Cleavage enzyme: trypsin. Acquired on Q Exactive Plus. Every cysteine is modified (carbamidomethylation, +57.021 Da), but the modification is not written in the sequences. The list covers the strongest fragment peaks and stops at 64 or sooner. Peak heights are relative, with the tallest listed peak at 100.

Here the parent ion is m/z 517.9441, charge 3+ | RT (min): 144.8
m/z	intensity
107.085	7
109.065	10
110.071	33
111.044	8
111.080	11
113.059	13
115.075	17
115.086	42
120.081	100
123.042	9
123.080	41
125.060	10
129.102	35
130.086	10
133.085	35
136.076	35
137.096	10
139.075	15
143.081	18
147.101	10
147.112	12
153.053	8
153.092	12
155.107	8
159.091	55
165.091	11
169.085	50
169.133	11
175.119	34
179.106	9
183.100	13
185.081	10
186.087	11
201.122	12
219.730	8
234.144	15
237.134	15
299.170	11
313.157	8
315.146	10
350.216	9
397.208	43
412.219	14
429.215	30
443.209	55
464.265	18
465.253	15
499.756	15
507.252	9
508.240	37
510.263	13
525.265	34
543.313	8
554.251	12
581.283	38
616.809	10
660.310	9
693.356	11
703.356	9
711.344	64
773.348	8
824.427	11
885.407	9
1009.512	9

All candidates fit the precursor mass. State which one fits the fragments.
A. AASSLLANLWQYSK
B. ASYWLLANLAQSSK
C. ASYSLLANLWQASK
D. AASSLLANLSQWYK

Result: A, AASSLLANLWQYSK. Matched b and y ions stand at 9 for A, 2 for B, 3 for C and 6 for D.

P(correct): 0.99
Marked peaks:
mz,ion
109.065,y2-NH3²⁺
115.086,a2
129.102,y1-H2O
130.086,y1-NH3
136.076,imm Y
143.081,b2
147.112,y1
159.091,imm W
234.144,y2
299.170,int LAN
397.208,y3
412.219,b5-H2O
507.252,y4-H2O
508.240,y4-NH3
525.265,y4
543.313,b6
711.344,y5
824.427,y6
1009.512,y8